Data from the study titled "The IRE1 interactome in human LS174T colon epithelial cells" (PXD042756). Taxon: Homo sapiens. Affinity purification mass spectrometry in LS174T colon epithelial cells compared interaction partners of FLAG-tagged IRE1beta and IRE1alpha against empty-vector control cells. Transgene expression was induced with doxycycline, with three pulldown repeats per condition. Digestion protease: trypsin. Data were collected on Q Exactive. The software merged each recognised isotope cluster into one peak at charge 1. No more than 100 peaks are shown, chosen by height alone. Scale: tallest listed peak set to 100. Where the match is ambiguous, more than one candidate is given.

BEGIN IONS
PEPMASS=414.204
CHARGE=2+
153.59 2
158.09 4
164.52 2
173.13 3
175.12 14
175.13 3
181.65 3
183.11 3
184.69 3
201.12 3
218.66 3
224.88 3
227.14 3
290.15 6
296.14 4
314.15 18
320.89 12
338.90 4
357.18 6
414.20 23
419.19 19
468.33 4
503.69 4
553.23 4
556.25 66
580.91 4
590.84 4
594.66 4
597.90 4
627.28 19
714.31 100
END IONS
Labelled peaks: [(175.12, "y1 +R"), (290.15, "y2 +D"), (419.19, "y3 +E"), (556.25, "y4 +H"), (627.28, "y5 +A"), (314.15, "y5^2+"), (714.31, "y6 +S"), (201.12, "b2 +IS"), (158.09, "y1-17"), (183.11, "b2-18"), (173.13, "a2"), (414.20, "prec^2+"), (296.14, "int SAH")]
Likeliest peptide: ISAHEDR
Probability correct: 0.99
Molecular formula: C33H54N12O13; Matched intensity: 80%; Bond coverage: 6 of 6; Specificity: one end was not made by the enzyme